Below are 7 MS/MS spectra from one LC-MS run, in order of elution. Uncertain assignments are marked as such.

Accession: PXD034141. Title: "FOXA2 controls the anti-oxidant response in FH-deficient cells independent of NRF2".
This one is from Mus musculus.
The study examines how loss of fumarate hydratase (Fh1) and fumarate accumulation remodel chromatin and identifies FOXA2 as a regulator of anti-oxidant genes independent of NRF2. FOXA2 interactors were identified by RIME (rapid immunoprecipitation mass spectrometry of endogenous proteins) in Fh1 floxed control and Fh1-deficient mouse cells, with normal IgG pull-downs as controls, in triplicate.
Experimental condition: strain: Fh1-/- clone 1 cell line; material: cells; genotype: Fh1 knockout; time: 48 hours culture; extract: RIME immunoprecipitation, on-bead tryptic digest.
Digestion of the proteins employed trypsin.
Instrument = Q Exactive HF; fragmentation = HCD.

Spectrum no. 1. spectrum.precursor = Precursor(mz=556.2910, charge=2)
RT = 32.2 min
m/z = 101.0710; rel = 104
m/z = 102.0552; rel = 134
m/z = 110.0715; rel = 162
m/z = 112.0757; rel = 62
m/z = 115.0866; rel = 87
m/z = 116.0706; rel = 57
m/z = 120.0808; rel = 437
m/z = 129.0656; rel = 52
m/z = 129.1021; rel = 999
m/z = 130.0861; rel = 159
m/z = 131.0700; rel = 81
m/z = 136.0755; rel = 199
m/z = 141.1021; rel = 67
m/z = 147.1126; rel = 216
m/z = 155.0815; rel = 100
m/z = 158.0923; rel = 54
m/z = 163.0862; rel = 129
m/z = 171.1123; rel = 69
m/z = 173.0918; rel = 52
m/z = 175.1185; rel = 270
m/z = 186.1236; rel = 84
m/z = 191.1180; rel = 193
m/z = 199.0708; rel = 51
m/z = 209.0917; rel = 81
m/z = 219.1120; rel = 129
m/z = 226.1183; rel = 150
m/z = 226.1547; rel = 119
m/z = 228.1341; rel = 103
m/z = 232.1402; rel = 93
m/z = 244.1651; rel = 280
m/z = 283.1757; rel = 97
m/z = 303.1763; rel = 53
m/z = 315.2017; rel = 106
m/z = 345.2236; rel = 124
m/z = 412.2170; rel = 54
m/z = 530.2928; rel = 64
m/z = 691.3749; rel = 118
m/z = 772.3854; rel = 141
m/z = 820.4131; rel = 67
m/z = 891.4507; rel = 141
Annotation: 175.1185 y1 +R; 303.1763 y2 +Q; 691.3749 y6; 820.4131 y7 +E; 891.4507 y8 +A; 219.1120 b2 +AF; 158.0923 y1-NH3; 191.1180 a2; 101.0710 imm. Q; 102.0552 imm. E; 120.0808 imm. F
Peptide call: AFAESSTLQR selected as M+2
Estimated confidence: highly likely
Share of listed intensity explained: 30%
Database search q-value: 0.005
Measured neutral mass: 1110.567 Da (M+2 peak)

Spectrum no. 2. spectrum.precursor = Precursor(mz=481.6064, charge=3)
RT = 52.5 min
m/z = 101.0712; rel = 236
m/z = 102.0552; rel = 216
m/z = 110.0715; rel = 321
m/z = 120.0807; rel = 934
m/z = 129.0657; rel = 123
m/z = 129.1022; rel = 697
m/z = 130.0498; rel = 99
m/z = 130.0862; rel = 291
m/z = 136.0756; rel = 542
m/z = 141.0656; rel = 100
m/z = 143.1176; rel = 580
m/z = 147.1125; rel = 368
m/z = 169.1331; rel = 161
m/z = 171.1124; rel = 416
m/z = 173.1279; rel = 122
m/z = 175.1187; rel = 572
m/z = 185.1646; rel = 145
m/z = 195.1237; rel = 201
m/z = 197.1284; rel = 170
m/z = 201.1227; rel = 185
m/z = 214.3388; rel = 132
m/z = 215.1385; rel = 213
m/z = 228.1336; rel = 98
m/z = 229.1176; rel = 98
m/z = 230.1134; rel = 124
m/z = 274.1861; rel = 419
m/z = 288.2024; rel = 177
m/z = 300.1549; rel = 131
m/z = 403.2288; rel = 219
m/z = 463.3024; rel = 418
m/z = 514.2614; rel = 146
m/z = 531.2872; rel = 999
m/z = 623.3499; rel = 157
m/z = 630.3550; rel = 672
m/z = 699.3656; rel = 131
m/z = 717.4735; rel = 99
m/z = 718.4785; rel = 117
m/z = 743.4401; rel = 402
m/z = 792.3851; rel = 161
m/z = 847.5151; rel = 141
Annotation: 175.1187 y1 +R; 274.1861 y2 +V; 403.2288 y3 +E; 531.2872 y4 +Q; 630.3550 y5 +V; 743.4401 y6 +L; 171.1124 b2 +VA; 699.3656 b7; 514.2614 y4-NH3; 143.1176 a2; 300.1549 internal LGE; 101.0712 imm. Q; 102.0552 imm. E
Peptide call: VALGETQLVQEVR selected as M+1
Estimated confidence: almost certain
Share of listed intensity explained: 45%
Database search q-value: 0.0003
Measured neutral mass: 1441.797 Da (M+1 peak)

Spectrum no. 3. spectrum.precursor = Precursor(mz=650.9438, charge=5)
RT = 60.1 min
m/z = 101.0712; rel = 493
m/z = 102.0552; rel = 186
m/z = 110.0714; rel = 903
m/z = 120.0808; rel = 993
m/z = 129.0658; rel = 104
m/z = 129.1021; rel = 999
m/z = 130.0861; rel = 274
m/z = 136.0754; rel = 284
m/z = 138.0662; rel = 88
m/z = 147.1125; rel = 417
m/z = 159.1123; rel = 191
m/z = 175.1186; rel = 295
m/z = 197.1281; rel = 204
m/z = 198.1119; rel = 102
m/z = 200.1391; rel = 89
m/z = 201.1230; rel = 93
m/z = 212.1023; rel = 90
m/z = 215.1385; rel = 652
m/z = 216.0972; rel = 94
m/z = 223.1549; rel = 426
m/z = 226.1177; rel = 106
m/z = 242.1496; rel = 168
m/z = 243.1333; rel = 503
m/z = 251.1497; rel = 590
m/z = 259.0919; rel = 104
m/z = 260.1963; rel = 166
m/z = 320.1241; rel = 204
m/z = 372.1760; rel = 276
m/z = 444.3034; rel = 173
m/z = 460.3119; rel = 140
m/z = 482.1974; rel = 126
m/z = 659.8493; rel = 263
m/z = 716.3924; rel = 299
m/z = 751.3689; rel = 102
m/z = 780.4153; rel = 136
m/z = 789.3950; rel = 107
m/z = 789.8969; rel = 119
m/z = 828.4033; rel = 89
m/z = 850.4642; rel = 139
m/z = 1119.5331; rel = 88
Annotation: 175.1186 y1 +R; 444.3034 y3 +LR; 659.8493 y10 2+; 716.3924 y11 2+ +I; 780.4153 y12 2+ +Q; 243.1333 b2 +IE; 372.1760 b3 +E; 828.4033 b7; 789.8969 b14 2+; 215.1385 a2; 482.1974 internal HSEQ; 101.0712 imm. Q; 102.0552 imm. E; 110.0714 imm. H
Peptide call: IEELNTQVAVHSEQIQISK(+114.03)TEVTDLRR
Estimated confidence: less likely
Measured neutral mass: 3249.683 Da

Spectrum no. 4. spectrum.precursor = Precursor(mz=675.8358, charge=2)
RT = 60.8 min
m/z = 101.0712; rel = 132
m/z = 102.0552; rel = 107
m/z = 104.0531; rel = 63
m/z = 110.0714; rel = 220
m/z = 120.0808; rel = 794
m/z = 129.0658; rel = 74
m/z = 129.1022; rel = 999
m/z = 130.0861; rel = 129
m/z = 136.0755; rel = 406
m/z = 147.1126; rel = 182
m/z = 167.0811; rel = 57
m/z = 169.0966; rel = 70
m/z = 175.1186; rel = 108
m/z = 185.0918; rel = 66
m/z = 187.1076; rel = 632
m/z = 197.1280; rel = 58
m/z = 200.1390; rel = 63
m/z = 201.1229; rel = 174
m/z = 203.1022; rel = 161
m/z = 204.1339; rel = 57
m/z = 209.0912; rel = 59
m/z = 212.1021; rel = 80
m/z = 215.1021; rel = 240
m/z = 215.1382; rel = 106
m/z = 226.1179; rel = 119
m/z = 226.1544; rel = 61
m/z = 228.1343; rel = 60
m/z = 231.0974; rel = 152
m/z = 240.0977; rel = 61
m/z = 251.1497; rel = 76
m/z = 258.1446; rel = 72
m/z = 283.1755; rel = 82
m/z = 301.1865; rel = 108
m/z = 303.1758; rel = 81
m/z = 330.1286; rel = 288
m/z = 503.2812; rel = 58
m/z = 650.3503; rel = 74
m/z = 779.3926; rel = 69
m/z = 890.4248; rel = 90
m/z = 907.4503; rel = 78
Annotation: 147.1126 y1 +K; 503.2812 y4 +NLE; 650.3503 y5 +F; 779.3926 y6 +E; 907.4503 y7 +Q; 215.1021 b2 +DV; 330.1286 b3 +D; 129.1022 y1-H2O; 130.0861 y1-NH3; 258.1446 y2-H2O; 890.4248 y7-NH3; 187.1076 a2; 200.1390 internal NL-CO; 228.1343 internal NL; 101.0712 imm. Q; 102.0552 imm. E; 120.0808 imm. F
Peptide call: DVDIQEFNLEK selected as M+1
Estimated confidence: almost certain
Share of listed intensity explained: 62%
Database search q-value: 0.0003
Measured neutral mass: 1349.657 Da (M+1 peak)

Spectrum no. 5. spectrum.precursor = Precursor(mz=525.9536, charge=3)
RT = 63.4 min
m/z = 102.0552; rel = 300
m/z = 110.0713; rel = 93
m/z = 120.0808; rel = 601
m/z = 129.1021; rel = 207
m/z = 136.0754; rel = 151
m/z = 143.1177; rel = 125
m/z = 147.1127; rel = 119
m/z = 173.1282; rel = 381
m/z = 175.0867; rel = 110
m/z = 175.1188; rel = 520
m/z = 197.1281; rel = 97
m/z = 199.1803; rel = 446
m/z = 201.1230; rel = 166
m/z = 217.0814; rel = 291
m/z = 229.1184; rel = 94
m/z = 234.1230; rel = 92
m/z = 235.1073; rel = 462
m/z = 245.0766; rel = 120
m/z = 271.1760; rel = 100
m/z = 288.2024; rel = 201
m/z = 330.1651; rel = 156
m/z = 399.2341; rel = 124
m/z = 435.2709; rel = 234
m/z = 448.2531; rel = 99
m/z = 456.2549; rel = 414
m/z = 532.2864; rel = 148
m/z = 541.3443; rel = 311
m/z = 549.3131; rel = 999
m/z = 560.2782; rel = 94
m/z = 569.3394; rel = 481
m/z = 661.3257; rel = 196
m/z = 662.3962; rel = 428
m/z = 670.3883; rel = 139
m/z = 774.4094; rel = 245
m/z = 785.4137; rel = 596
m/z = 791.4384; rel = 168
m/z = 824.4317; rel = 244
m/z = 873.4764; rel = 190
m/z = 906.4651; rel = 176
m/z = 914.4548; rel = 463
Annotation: 175.1188 y1 +R; 288.2024 y2 +L; 435.2709 y3 +F; 549.3131 y4 +N; 662.3962 y5 +I; 791.4384 y6 +E; 906.4651 y7 +D; 399.2341 b3 +RLE; 456.2549 b4 +G; 569.3394 b5 +L; 670.3883 b6 +T; 785.4137 b7 +D; 914.4548 b8 +E; 271.1760 y2-NH3; 532.2864 y4-NH3; 774.4094 y6-NH3; 541.3443 a5; 217.0814 internal TD; 245.0766 internal DE; 330.1651 internal LTD; 102.0552 imm. E; 120.0808 imm. F
Peptide call: RLEGLTDEINFLR
Estimated confidence: almost certain
Precursor mass error: -1.7 ppm
Share of listed intensity explained: 68%
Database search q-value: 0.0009
Measured neutral mass: 1574.839 Da
Cleavage: one end was not made by the enzyme

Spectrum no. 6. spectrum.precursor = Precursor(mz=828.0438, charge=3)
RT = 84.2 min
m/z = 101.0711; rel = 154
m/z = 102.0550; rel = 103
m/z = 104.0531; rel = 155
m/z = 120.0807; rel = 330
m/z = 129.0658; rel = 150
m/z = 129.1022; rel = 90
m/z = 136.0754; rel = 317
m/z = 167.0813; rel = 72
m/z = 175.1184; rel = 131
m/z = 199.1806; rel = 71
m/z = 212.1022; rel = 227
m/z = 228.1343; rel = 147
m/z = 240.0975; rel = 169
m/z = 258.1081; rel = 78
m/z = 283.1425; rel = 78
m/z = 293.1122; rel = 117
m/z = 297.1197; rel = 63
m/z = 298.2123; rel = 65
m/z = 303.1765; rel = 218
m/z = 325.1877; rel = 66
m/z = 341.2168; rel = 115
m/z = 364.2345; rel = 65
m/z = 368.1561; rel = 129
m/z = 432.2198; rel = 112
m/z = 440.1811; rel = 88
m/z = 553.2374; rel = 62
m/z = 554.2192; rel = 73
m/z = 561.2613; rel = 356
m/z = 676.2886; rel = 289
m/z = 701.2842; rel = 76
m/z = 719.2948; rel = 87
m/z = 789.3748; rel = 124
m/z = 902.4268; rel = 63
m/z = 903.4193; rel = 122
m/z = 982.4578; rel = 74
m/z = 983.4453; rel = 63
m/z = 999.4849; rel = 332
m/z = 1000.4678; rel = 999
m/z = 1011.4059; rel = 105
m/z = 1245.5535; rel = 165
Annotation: no assignments
Peptide call: no reliable match
Measured neutral mass: 2481.110 Da

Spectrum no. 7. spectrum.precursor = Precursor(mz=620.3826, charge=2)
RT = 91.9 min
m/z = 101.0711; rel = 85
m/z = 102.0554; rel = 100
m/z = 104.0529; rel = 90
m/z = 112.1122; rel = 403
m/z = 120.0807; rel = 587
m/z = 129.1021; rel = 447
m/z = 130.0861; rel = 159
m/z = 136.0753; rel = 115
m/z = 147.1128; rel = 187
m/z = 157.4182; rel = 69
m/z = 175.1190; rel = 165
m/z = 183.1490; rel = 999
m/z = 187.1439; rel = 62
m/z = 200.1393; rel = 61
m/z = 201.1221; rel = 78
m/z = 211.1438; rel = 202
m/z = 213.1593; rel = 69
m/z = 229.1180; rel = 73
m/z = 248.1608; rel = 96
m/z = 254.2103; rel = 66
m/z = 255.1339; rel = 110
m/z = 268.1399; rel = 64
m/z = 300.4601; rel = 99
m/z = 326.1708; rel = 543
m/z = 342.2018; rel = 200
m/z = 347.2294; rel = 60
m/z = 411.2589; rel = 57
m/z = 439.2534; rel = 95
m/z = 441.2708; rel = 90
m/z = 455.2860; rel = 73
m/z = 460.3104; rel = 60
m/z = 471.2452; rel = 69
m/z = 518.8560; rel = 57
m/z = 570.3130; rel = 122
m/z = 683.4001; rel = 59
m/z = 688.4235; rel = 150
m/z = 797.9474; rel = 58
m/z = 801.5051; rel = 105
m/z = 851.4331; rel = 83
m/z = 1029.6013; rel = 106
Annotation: 147.1128 y1 +K; 248.1608 y2 +T; 347.2294 y3 +V; 460.3104 y4 +L; 688.4235 y6 +EV; 801.5051 y7 +I; 1029.6013 y9 +DL; 211.1438 b2 +(+26.02)-AL; 326.1708 b3 +D; 439.2534 b4 +L; 129.1021 y1-H2O; 130.0861 y1-NH3; 183.1490 a2; 411.2589 a4; 201.1221 internal VT; 213.1593 internal VL; 229.1180 internal LD; 342.2018 internal LDL; 441.2708 internal EVLV; 455.2860 internal LDLI; 471.2452 internal DLIE; 102.0554 imm. E
Peptide call: (+26.02)-ALDLIEVLVTK
Estimated confidence: highly likely
Precursor mass error: +1.7 ppm
Share of listed intensity explained: 63%
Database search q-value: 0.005
Measured neutral mass: 1238.751 Da